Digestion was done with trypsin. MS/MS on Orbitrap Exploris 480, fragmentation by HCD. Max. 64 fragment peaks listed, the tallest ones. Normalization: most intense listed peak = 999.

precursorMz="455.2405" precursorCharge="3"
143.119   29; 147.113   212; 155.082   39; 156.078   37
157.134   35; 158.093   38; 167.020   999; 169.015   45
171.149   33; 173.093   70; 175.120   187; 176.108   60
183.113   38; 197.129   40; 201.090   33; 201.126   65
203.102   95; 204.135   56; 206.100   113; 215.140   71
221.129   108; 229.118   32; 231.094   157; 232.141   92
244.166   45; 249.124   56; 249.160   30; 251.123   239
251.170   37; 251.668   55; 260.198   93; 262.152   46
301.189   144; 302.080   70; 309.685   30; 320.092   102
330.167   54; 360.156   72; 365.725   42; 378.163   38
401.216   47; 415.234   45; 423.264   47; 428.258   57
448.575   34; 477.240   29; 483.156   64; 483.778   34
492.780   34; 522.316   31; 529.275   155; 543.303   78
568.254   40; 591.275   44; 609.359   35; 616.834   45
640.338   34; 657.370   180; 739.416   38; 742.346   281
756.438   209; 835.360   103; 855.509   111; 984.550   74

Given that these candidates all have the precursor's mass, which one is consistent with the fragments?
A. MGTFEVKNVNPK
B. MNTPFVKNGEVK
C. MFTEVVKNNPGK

Candidate C, MFTEVVKNNPGK.

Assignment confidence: 0.99
Ions assigned: 147.113 = y1 | 204.135 = y2 | 251.123 = a2 | 301.189 = y3 | 330.167 = internal-TEV | 415.234 = y4 | 428.258 = y8++ | 483.778 = y9-H2O++ | 492.780 = y9++ | 529.275 = y5 | 543.303 = y10++ | 616.834 = y11++ | 640.338 = y6-NH3 | 657.370 = y6 | 739.416 = y7-NH3 | 756.438 = y7 | 855.509 = y8 | 984.550 = y9